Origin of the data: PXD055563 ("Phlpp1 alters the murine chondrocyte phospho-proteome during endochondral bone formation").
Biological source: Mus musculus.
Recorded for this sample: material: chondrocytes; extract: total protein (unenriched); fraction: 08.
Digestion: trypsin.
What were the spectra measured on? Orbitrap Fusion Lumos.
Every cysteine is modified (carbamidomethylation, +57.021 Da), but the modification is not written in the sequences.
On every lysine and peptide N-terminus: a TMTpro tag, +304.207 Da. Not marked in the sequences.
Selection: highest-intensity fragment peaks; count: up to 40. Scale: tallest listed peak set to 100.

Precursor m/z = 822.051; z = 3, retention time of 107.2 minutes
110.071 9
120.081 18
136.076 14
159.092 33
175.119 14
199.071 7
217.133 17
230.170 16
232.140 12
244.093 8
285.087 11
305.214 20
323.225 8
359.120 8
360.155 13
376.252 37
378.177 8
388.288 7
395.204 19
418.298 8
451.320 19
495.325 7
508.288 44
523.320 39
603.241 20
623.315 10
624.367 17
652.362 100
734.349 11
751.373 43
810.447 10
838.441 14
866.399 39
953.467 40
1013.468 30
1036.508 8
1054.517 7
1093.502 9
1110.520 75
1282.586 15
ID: AFEWDTEGNPFDQDIYGR - very high
Modified residues: only the fixed ones; Elemental formula: C105[13C]7H155N25[15N]2O36; Monoisotopic mass: 2463.1304 Da; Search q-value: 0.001; Species: Mus musculus; Precursor neutral mass: 2463.131 Da; Termini: one end was not made by the enzyme; Order taken from the database: E7-N9
Interpreted peaks:
110.071 9 ?
120.081 18 imm F
136.076 14 imm Y
159.092 33 imm W
175.119 14 y1
199.071 7 ?
217.133 17 ?
230.170 16 ?
232.140 12 y2
244.093 8 internal DQ
285.087 11 ?
305.214 20 intact tag
323.225 8 ?
359.120 8 internal DQD
360.155 13 internal PFD
376.252 37 b1
378.177 8 y3-NH3
388.288 7 ?
395.204 19 y3
418.298 8 ?
451.320 19 ?
495.325 7 a2
508.288 44 y4
523.320 39 b2
603.241 20 internal PFDQD
623.315 10 y5
624.367 17 a3
652.362 100 b3
734.349 11 y6-NH3
751.373 43 y6
810.447 10 a4
838.441 14 b4
866.399 39 y7
953.467 40 b5
1013.468 30 y8
1036.508 8 b6-H2O
1054.517 7 b6
1093.502 9 y9-NH3
1110.520 75 y9
1282.586 15 ?